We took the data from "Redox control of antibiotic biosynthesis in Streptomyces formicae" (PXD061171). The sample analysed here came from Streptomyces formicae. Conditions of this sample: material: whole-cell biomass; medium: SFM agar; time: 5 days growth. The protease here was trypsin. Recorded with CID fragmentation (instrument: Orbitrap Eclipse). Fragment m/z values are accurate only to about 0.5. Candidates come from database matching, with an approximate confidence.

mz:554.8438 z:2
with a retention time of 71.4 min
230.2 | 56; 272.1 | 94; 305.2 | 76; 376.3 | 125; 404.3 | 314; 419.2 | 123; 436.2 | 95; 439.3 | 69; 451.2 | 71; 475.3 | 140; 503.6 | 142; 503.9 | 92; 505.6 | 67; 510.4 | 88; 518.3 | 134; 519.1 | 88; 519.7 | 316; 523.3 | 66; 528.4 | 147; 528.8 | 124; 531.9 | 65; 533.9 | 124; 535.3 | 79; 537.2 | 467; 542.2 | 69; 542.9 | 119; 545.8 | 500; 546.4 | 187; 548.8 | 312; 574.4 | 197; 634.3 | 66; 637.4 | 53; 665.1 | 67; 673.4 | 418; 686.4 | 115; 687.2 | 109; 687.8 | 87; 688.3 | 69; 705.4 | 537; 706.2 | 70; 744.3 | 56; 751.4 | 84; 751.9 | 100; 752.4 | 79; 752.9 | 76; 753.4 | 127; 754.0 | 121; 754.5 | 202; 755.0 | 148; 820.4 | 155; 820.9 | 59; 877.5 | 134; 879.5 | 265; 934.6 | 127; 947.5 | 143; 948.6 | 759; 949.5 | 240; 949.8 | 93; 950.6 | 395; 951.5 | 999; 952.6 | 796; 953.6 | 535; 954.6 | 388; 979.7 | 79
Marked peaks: 436.2 is y4+, 535.3 is y5+, 634.3 is y6+, 705.4 is y7+, 404.3 is b1+, 475.3 is b2+, 574.4 is b3+, 673.4 is b4+, 820.4 is b5+, 877.5 is b6+, 934.6 is b7+, 272.1 is y3-NH3+, 419.2 is y4-NH3+, 518.3 is y5-NH3+, 376.3 is a1+, 545.8 is parent-H2O++
Call: [TMTpro]-VAVVFGGR
Probability: 99%
Mods: a TMTpro tag on the N-terminus | Formula: C45[13C]7H86N12[15N]2O12 | Theoretical neutral mass: 1107.6725 Da | Precursor error: +0.5 ppm | Matched intensity: 26% | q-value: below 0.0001 | Protein match: D-alanine--D-alanine ligase (ddl, A0A291QGW7) | Residues: 27-34 | Species: Streptomyces formicae